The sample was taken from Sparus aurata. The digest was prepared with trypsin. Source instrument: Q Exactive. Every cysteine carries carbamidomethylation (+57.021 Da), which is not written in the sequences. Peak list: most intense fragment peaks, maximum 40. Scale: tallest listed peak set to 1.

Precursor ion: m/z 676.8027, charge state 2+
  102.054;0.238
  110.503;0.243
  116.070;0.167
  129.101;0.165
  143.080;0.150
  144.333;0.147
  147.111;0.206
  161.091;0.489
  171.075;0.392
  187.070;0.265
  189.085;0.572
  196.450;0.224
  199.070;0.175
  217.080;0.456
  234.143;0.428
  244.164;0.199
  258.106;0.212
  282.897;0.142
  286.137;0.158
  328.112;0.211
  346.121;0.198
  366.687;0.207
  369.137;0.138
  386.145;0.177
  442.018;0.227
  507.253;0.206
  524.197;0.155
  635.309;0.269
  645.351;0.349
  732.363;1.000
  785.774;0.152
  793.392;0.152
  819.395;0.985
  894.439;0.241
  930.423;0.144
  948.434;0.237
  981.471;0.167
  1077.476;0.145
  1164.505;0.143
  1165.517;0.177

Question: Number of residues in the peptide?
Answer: It has 12 residues.

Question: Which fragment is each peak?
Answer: 102.054 -> Imm-E, 129.101 -> y(1)-H2O, 147.111 -> y(1), 161.091 -> a(2), 171.075 -> b(2)-H2O, 189.085 -> b(2), 199.070 -> internal SE-H2O, 217.080 -> internal SE, 234.143 -> y(2), 258.106 -> b(3)-H2O, 328.112 -> internal SEE-H2O, 346.121 -> internal SEE, 366.687 -> y(6) 2+, 386.145 -> internal PQC, 507.253 -> y(4), 635.309 -> y(5), 732.363 -> y(6), 819.395 -> y(7), 930.423 -> y(8)-H2O, 948.434 -> y(8), 1077.476 -> y(9), 1164.505 -> y(10), 1165.517 -> y(10) isotope

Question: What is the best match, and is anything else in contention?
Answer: TSSEESPQCISK
Certainty: 0.99

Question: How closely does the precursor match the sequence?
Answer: Theoretical m/z = 676.8036, thus error = -1.3 ppm.

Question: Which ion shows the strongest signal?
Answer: It is y(6) at m/z 732.363: the last 6 residues (PQCISK), charge 1+.

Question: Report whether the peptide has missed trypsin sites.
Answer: No, none.

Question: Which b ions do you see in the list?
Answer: b2.